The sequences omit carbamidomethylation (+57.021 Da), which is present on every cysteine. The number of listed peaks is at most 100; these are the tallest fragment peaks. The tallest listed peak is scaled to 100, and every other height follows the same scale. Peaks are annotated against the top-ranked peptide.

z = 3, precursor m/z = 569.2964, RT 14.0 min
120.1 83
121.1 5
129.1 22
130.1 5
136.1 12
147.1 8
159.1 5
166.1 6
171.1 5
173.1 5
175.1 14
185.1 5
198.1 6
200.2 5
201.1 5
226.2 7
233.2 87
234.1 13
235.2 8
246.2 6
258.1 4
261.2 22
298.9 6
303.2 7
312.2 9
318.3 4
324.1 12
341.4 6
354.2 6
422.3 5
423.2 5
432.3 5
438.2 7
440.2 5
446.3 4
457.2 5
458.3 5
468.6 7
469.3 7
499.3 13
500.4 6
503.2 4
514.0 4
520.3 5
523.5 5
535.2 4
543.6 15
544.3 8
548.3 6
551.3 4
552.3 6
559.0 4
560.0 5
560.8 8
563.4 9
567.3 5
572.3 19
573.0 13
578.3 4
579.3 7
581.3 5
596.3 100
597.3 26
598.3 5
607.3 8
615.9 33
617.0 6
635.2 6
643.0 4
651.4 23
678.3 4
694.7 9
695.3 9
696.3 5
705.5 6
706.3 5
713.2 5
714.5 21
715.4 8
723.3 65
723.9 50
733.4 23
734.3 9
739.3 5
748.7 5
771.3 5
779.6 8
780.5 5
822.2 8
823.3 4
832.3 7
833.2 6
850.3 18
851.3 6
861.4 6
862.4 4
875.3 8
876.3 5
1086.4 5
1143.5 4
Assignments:
175.1 y1+
303.2 y2+
499.3 y4+
596.3 y5+
733.4 y6+
861.4 y7+
543.6 y9++
572.3 y10++
615.9 y11++
651.4 y12++
694.7 y13++
723.3 y14++
261.2 b2+
318.3 b3+
578.3 y5-H2O+
579.3 y5-NH3+
714.5 y14-H2O++
233.2 a2+
607.3 y11-NH3++ or y11-H2O++
120.1 Imm-F
500.4 y4+ isotope
597.3 y5+ isotope
734.3 y6+ isotope
862.4 y7+ isotope
Possible peptides:
- FLGSASGPQQHPPVQR: 99%
Molecular formula: C75H116N24O22
Calculated mass: 1704.8696 Da
Error: -1.3 ppm
Explained intensity: 53%
From protein: Rho GTPase-activating protein Graf (Graf, X2JDY8)
Location: 822-837
Protein's organism: Drosophila melanogaster
Neutral mass: 1704.867 Da

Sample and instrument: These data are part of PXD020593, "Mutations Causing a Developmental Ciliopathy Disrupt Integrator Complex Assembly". The study's record names Drosophila melanogaster and Homo sapiens. Experimental condition: strain: S2. Proteolysis was carried out with trypsin. Instrument | Orbitrap Fusion. Fragment tolerance: 0.5 m/z.